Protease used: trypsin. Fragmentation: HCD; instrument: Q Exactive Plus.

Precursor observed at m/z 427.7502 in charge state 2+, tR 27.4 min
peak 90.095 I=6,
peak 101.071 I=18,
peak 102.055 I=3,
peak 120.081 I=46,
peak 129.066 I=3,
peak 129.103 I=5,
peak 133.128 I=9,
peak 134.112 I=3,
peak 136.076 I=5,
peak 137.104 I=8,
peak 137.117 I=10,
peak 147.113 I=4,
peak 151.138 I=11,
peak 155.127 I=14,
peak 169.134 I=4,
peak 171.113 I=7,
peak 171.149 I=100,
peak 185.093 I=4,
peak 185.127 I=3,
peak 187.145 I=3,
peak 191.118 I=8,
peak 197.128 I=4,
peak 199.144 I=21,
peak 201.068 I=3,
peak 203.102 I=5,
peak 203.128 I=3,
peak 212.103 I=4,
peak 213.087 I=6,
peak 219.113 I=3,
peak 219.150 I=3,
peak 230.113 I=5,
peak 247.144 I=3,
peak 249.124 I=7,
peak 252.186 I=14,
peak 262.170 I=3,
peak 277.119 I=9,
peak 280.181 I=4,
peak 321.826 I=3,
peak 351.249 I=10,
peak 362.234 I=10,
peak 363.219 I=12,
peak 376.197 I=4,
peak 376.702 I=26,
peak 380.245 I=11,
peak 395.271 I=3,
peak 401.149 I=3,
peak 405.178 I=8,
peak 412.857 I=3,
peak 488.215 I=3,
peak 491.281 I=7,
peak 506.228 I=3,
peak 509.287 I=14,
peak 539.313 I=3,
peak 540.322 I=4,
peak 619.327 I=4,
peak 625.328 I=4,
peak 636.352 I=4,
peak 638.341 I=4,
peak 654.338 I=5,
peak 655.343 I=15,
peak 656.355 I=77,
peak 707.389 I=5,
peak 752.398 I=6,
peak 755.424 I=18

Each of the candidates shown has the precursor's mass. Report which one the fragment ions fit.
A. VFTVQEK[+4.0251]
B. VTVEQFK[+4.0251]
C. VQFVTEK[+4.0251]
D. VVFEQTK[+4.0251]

It is D, VVFEQTK[+4.0251].

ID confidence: 99%
Marked peaks: 101.071 Imm-Q, 102.055 Imm-E, 120.081 Imm-F, 133.128 y1-H2O, 134.112 y1-NH3, 151.138 y1, 171.149 a2, 199.144 b2, 212.103 int QT-H2O, 219.150 int VF-CO, 230.113 int QT, 247.144 int VF, 249.124 int FE-CO, 252.186 y2, 277.119 int FE, 362.234 y3-H2O, 363.219 y3-NH3, 380.245 y3, 405.178 int FEQ, 491.281 y4-H2O, 506.228 int FEQT, 509.287 y4, 638.341 y5-H2O, 656.355 y5, 755.424 y6